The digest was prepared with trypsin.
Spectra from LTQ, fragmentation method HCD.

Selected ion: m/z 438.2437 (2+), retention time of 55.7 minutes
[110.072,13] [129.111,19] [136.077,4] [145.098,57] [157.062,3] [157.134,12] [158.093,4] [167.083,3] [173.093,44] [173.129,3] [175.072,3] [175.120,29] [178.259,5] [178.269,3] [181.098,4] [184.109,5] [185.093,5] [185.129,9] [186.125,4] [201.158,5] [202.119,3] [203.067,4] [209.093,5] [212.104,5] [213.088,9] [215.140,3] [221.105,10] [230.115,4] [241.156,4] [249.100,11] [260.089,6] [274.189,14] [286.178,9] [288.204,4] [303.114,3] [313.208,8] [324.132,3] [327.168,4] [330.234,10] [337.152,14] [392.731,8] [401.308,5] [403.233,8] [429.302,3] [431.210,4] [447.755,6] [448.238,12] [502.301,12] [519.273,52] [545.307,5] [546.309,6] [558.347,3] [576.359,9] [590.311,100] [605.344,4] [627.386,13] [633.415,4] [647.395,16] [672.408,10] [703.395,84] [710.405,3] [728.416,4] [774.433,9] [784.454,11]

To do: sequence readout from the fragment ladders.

Precursor m/z 438.2437 at 2+ works out to 874.473 Da neutral mass.

Reading the y ions from the C-terminus, with water plus a proton (19.018) as the start:
y1 175.120: +156.102 = R
y2 288.204: +113.084 = L/I
y3 448.238: +160.034 = C(+57.02)
y4 519.273: +71.035 = A
y5 590.311: +71.038 = A
y6 703.395: +113.084 = L/I
y7 774.433: +71.038 = A
Remaining mass between the last y ion and MH+: 101.05 = T

b ladder as read from the N-terminus, with a proton (1.007) as the base:
b2 173.093: +172.086 = tentatively A + T, order unknown
b3 286.178: +113.085 = L/I

This spectrum was matched to TALAAC(cam)IR, which has a computed mass of 874.469 Da. Telling L from I takes more than these masses.

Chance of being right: 99%
Peaks accounted for:
| m/z | ion |
|---|---|
| 590.311 | y5 |
| 703.395 | y6 |
| 145.098 | a2 |
| 519.273 | y4 |
| 173.093 | b2 |
| 175.120 | y1 |
| 157.134 | internal AL-CO |
| 448.238 | y3 |
| 286.178 | b3 |
| 185.129 | internal AL |
| 774.433 | y7 |
| 288.204 | y2 |
| 431.210 | y3-NH3 |
| 158.093 | y1-NH3 |
| 303.114 | internal AAC(cam) |